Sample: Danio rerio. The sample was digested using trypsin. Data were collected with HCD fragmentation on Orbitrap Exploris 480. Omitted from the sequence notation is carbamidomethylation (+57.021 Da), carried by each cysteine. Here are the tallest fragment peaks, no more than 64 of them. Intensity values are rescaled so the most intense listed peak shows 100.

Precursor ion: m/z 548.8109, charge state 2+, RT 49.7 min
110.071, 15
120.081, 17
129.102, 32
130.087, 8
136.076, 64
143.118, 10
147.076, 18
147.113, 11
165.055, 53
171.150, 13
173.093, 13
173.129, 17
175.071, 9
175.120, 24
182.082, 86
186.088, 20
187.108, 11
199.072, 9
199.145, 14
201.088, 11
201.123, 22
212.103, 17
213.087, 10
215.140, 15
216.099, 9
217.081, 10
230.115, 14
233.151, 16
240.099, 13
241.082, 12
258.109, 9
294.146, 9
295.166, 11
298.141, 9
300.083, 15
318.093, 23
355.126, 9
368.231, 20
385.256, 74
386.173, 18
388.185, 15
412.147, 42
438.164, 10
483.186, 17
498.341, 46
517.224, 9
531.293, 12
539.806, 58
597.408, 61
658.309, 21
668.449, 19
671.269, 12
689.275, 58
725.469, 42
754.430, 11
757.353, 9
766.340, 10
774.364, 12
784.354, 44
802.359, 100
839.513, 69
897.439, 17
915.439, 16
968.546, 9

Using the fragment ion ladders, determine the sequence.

Precursor record: m/z 548.8109 | charge 2+ | neutral mass 1095.607 Da.

Start at 19.018 (water plus a proton) and follow the y series from the C-terminus:
y1 175.120: +156.102 = R
y3 385.256: +210.136 = tentatively L/I + P, order unknown
y4 498.341: +113.085 = L/I
y5 597.408: +99.067 = V
y6 668.449: +71.041 = A
y7 725.469: +57.020 = G
y8 839.513: +114.044 = N
y9 968.546: +129.033 = E
Subtracting the last y ion from MH+: 128.07 = Q

Result: QENGAVL[210.136]R, incomplete where a mass is shown. Leu and Ile weigh the same, so both are written L.

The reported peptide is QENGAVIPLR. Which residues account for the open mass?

Gap 210.136 -> PL (210.137)
Its calculated mass is 1095.604 Da, and the precursor gives 1095.607.

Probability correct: 99%
Fragment ions: 175.120 [y1+]; 385.256 [y3+]; 498.341 [y4+]; 597.408 [y5+]; 668.449 [y6+]; 725.469 [y7+]; 839.513 [y8+]; 968.546 [y9+]; 258.109 [b2+]; 368.231 [y3-NH3+]; 240.099 [b2-H2O+]; 241.082 [b2-NH3+]; 355.126 [b3-NH3+]; 412.147 [b4-NH3+]; 483.186 [b5-NH3+]; 230.115 [a2+]; 539.806 [precursor-H2O++]